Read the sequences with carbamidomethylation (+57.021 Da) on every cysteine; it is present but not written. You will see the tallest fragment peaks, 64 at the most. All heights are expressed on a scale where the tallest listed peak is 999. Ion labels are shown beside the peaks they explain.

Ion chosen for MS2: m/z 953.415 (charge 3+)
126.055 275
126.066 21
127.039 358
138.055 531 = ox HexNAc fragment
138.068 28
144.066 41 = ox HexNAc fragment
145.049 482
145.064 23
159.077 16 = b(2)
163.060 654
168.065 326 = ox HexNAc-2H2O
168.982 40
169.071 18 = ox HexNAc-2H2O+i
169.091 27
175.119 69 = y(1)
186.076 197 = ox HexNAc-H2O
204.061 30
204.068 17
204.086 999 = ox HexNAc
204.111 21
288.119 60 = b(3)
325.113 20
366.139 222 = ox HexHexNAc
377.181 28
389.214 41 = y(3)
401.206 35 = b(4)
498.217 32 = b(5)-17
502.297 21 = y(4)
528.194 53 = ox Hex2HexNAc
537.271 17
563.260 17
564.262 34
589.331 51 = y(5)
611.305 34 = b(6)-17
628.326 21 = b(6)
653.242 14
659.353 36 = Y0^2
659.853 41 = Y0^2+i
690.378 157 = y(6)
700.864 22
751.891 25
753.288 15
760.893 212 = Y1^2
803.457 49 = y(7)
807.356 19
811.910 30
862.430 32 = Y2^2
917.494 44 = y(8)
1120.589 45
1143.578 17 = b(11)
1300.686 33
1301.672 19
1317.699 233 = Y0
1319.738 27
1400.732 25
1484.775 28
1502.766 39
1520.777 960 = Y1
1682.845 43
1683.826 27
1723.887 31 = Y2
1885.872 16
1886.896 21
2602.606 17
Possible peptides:
1) TGEIN(HexNAc2Hex7)ITSIVDR (highly likely, 90%)
Modifications: an N-glycan of composition HexNAc2Hex7 on N5 | Molecular formula: C113H192N18O66 | Protein: Desmoglein-1 (DSG1, Q02413) | Residues: 106-117 | Residues the ladder does not order: T1-G2, V10-D11

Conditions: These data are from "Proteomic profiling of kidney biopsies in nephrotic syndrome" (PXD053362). organism=Homo sapiens. Conditions of this sample: material: laser-microdissected kidney biopsy tissue (FFPE); clinical group: idiopathic nephrotic syndrome. Proteolysis was carried out with trypsin. Data were collected with HCD fragmentation on Orbitrap Exploris 480.